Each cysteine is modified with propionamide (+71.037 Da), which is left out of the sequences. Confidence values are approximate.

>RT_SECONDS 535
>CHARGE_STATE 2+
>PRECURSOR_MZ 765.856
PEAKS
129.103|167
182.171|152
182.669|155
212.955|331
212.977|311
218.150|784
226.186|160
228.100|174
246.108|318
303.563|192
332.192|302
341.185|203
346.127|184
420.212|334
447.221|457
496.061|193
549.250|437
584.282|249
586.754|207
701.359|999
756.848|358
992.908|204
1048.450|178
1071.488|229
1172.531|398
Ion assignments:
- 129.103: y1-H2O
- 218.150: y2
- 228.100: b3-H2O
- 246.108: b3
- 332.192: y3
- 341.185: b4-H2O
- 346.127: internal-TED
- 447.221: y4
- 584.282: y5
- 586.754: y10^2+
- 756.848: p-H2O^2+
- 1071.488: y9
- 1172.531: y10
Call: SGTLTEDDKHN[+0.9840]NAK
Estimated confidence: low
Alternatives: SGTLTEDDKHNN[+0.9840]AK [low]
Protein: Plastin-3 (PLS3, A7E3Q8)
Position in protein: 574-587
Precursor neutral mass: 1529.697 Da

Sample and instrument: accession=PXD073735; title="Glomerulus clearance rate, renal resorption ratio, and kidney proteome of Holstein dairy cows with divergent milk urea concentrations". Sample origin: Bos taurus. Conditions of this sample: strain: German Holstein; material: kidney cortex and medulla; medium: total mixed ration, 15% crude protein. Cleaved with trypsin. Measured on Q Exactive HF.